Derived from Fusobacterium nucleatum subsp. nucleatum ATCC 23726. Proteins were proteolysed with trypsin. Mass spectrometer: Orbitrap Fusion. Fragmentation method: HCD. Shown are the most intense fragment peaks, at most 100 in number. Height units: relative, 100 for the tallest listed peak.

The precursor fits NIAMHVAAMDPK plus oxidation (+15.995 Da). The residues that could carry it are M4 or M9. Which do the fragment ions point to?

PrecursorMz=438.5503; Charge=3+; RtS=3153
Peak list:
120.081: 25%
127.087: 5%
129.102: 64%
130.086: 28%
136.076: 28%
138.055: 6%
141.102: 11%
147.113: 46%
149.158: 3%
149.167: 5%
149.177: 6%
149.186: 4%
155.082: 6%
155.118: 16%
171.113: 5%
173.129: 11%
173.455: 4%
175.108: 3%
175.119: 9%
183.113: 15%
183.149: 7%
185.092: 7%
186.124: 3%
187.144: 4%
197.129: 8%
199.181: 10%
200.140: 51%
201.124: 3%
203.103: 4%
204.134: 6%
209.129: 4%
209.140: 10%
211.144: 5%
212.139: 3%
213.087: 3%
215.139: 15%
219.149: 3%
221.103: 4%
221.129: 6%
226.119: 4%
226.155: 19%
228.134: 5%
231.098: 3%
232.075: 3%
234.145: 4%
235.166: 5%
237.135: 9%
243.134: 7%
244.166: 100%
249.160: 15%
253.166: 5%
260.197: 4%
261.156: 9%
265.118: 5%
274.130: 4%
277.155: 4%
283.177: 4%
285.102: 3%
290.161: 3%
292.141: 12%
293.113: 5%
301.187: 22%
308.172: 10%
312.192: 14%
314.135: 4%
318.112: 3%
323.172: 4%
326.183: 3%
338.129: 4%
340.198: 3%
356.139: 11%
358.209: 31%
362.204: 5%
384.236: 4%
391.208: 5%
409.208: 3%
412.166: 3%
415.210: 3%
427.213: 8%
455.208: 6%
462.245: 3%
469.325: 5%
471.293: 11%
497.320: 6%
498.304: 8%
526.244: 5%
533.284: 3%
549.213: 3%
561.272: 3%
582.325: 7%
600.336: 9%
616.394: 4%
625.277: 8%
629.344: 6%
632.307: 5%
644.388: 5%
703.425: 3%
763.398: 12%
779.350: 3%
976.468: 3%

Modification site M4, peptide NIAM[Oxidation]HVAAMDPK. y5 at 561.272 and y6 at 632.307 will fit M4 but will not fit M9.

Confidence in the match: 95%
Fragment assignments:
147.113	y1
244.166	y2
561.272	y5
632.307	y6
228.134	b2
129.102	y1-H2O
130.086	y1-NH3
226.155	y2-H2O
200.140	a2
308.172	int. HVA
318.112	int. AMD
356.139	int. AM[Oxidation]H
455.208	int. AM[Oxidation]HV
Another precursor seems to contribute: IYEIGPGK (2+), giving y2 204.134, b2 277.155, y3 301.187, y4 358.209, y5 471.293, y6 600.336, y7 763.398